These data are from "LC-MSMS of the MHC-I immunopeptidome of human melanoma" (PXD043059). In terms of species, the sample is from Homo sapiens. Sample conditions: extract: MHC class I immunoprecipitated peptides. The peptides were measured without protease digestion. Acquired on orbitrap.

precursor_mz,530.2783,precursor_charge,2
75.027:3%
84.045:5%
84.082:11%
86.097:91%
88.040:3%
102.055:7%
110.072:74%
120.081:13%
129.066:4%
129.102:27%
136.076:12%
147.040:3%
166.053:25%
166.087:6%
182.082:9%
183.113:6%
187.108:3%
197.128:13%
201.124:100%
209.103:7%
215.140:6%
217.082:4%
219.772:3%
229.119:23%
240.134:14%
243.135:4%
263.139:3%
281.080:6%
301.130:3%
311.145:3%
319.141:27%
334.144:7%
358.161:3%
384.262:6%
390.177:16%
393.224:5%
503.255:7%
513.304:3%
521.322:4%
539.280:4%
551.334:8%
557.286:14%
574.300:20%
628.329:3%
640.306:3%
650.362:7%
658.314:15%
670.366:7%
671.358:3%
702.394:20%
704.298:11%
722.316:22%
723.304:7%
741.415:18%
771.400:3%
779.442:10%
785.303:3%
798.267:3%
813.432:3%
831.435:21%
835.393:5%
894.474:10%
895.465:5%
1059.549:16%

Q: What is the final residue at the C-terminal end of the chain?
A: Y = tyrosine.

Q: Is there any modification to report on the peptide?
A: No, nothing to report.

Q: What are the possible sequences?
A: DIEKAIAHY
Probability correct: 0.99

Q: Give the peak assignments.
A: 182.08: y1+, 319.14: y2+, 390.18: y3+, 503.26: y4+, 574.30: y5+, 702.39: y6+, 831.44: y7+, 229.12: b2+, 358.16: b3+, 557.29: b5+, 741.42: b7+, 301.13: y2-H2O+, 813.43: y7-H2O+, 539.28: b5-H2O+, 88.04: a1+, 201.12: a2+, 1059.55: precursor+, 209.10: int. AH, 215.14: int. IE-CO, 243.14: int. IE, 384.26: int. KAIA, 393.22: int. AIAH, 84.05: imm(E-H2O), 84.08: imm(K-NH3), 86.10: imm(L/I), 102.06: imm(E), 110.07: imm(H), 136.08: imm(Y)

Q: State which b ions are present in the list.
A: b2, b3, b5 and b7.

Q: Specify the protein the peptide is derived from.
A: Alpha-soluble NSF attachment protein (NAPA, P54920), residues 137 to 145; it is shared, with other genes numbering 1.

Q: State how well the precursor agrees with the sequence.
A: By calculation the m/z is 530.2771, which means an error of +2.3 ppm.

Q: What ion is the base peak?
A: The peak at m/z 201.124 is a2+: the first 2 residues (DI), charge 1+, minus CO.